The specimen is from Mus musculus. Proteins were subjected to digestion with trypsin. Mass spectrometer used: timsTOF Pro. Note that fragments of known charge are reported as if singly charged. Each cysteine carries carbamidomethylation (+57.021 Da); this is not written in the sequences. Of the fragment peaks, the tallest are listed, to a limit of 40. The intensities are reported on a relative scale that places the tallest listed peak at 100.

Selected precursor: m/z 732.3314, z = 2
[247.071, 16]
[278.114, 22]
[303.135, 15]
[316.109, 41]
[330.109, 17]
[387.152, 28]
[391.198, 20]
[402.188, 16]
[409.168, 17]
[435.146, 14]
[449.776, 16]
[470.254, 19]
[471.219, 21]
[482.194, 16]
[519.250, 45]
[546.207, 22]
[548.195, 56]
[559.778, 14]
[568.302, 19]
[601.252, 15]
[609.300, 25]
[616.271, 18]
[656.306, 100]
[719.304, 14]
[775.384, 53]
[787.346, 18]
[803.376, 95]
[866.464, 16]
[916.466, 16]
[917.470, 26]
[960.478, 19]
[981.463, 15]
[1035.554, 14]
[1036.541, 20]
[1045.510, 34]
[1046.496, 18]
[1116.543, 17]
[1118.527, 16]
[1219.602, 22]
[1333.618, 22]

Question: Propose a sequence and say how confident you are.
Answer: MDTAEIFHSADAR
Match confidence: high
Competing matches: none

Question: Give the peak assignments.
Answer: 247.07 is b2; 330.11 is b3-H2O; 402.19 is y7++; 519.25 is y5; 548.20 is b5; 609.30 is y11++; 656.31 is y6; 803.38 is y7; 916.47 is y8; 1045.51 is y9; 1116.54 is y10

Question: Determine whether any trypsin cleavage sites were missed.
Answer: No site was missed.

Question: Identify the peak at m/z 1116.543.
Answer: m/z 1116.543 is due to y10, that is, the last 10 residues (AEIFHSADAR), charge 1+.